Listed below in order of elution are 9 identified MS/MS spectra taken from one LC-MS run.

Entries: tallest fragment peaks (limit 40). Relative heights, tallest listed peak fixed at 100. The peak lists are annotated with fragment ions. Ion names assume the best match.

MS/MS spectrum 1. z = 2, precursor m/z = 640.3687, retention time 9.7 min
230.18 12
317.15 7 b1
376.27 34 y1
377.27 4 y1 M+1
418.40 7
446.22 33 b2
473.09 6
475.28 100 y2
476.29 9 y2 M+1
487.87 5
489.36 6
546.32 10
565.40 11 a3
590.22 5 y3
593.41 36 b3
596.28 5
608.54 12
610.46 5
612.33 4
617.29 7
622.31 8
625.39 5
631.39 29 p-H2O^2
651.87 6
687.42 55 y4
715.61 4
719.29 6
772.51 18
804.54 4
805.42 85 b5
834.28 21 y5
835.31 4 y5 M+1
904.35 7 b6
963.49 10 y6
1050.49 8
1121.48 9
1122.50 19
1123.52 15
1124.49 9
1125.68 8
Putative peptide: [TMT6plex]-SEFPDVK[TMT6plex]
Assignment confidence: almost certain
Intensity explained: 69%
Bonds covered: 6 of 6
Protein: Signal peptide peptidase-like 2A (SPPL2A, Q8TCT8)

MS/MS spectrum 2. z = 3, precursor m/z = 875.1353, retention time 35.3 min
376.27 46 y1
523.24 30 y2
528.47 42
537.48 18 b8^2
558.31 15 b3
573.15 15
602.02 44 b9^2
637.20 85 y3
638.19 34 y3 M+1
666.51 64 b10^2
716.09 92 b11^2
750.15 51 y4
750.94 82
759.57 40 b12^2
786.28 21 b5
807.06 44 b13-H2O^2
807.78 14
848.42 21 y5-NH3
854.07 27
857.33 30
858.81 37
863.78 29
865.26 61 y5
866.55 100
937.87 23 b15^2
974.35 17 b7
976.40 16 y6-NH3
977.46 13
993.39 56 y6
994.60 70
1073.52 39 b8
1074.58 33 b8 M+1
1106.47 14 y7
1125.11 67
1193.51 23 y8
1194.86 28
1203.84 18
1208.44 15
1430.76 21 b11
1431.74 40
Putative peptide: [TMT6plex]-VTQLDSTVEEVSLQDINM[Oxidation]K[TMT6plex]
Assignment confidence: almost certain
Intensity explained: 59%
Bonds covered: 14 of 18
Protein: Actin-binding protein WASF3 (WASF3, Q9UPY6)

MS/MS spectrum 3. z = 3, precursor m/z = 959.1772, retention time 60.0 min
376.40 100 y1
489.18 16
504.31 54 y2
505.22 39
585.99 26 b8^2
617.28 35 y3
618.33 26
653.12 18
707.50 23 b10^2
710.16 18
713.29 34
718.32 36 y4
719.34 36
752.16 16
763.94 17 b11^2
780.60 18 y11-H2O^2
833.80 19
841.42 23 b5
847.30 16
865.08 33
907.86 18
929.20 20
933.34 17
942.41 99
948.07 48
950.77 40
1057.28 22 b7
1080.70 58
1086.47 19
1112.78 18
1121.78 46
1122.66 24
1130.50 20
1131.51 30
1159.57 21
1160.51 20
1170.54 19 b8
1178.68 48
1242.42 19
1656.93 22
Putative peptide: [TMT6plex]-IQQLESELQDLEMENQTLQK[TMT6plex]
Assignment confidence: highly likely
Intensity explained: 30%
Bonds covered: 9 of 19
Protein: Girdin (CCDC88A, Q3V6T2)

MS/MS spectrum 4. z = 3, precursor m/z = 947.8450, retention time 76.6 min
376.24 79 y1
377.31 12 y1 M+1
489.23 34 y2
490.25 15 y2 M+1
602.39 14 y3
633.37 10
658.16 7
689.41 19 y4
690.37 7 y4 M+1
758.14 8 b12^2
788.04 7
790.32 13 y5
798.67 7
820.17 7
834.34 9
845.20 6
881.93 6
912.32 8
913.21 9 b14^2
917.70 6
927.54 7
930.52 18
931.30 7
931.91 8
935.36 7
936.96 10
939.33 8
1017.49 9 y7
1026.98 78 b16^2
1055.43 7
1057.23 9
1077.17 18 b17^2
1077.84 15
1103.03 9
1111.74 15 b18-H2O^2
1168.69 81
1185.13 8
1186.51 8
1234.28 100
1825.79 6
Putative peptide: [TMT6plex]-DLAEEGVLEEAEFYNITSLIK[TMT6plex]
Assignment confidence: highly likely
Intensity explained: 46%
Bonds covered: 7 of 20
Protein: BTB/POZ domain-containing protein KCTD5 (KCTD5, Q9NXV2)

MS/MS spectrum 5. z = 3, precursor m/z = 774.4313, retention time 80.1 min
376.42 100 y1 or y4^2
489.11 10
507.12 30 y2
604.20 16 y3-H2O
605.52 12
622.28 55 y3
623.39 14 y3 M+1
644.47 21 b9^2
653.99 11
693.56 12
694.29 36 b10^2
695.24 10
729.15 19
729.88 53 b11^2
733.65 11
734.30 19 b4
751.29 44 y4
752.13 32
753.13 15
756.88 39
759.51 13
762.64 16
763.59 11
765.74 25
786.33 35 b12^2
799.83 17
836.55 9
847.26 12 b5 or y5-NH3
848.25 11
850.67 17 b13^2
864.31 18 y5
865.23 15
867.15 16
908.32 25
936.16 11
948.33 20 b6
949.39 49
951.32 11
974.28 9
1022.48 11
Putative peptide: [TMT6plex]-EEFVLTPIEVAIEDMK[TMT6plex]
Assignment confidence: almost certain
Intensity explained: 54%
Bonds covered: 8 of 15
Protein: Dedicator of cytokinesis protein 8 (DOCK8, Q8NF50)

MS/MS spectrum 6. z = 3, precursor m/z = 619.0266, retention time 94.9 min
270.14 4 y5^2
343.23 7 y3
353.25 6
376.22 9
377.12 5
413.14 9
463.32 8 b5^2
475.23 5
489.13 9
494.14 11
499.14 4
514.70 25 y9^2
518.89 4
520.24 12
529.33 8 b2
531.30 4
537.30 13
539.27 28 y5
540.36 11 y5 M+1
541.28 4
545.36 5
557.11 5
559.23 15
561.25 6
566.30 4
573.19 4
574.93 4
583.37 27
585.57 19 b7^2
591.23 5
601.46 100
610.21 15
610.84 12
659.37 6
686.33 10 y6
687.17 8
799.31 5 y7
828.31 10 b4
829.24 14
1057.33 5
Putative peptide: [TMT6plex]-WLLWPMLFPVAPR
Assignment confidence: almost certain
Intensity explained: 29%
Bonds covered: 7 of 12
Protein: Helicase MOV-10 (MOV10, Q9HCE1)

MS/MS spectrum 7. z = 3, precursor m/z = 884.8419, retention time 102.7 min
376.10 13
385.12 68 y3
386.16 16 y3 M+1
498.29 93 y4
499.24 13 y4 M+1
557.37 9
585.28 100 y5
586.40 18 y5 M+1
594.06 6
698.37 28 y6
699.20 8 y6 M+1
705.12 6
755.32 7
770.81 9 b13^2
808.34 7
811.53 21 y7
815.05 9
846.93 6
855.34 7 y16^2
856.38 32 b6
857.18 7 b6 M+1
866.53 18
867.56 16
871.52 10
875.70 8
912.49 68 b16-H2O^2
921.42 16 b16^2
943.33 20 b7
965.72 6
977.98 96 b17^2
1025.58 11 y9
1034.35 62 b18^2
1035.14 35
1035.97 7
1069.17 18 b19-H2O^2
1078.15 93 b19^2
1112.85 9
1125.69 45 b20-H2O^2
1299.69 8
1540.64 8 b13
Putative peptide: [TMT6plex]-GGNVWLSPVGC[Carbamidomethyl]ALSTLLISIPLR
Assignment confidence: highly likely
Intensity explained: 83%
Bonds covered: 9 of 22
Protein: Biotin--protein ligase (HLCS, P50747)

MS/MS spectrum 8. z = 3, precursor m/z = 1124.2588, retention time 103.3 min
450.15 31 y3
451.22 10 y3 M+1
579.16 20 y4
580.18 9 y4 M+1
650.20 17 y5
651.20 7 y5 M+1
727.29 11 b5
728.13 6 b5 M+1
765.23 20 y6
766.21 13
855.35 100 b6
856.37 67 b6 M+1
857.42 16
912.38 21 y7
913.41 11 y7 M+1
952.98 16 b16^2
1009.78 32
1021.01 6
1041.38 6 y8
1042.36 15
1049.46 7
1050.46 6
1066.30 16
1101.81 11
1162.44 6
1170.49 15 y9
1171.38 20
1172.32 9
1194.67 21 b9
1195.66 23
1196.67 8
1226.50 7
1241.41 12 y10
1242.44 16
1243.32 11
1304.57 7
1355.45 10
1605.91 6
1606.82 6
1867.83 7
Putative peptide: [TMT6plex]-LAEALQPELPLELGEAILAEEFDAEFQR
Assignment confidence: highly likely
Intensity explained: 61%
Bonds covered: 12 of 27
Protein: Protein adenylyltransferase SelO, mitochondrial (SELENOO, Q9BVL4)

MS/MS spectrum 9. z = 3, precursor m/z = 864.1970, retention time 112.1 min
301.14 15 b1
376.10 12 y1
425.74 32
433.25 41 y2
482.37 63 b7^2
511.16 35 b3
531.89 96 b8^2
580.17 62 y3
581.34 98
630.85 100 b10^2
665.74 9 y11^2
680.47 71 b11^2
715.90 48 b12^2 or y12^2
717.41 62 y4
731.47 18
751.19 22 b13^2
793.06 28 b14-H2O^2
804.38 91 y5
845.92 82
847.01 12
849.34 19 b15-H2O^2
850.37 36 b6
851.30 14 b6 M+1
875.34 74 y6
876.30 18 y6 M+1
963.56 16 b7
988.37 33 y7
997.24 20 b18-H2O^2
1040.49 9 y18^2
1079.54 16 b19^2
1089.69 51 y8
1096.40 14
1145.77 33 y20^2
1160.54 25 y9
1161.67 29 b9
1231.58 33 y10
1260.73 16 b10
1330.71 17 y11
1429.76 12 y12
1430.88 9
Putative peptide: [TMT6plex]-APIPIELVVVVAATLASHFGK[TMT6plex]
Assignment confidence: almost certain
Intensity explained: 82%
Bonds covered: 17 of 20
Protein: Sulfate transporter (SLC26A2, P50443)

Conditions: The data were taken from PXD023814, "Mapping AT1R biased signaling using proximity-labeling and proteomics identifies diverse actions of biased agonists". The sample was taken from Homo sapiens. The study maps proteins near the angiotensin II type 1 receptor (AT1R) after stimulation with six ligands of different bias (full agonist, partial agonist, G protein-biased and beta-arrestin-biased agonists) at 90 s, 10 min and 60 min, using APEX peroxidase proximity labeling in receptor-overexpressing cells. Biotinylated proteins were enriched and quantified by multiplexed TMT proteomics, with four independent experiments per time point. Experimental condition: material: cells (streptavidin-enriched proximity-labeled proteins); genotype: doxycycline-inducible AT1R-APEX overexpression; extract: biotin-streptavidin enrichment; method: TMT multiplexed labeling, Orbitrap. Protein cleavage by trypsin. The technique used to fragment the peptides was CID. Fragments were measured at unit resolution, so match them within 0.5 m/z.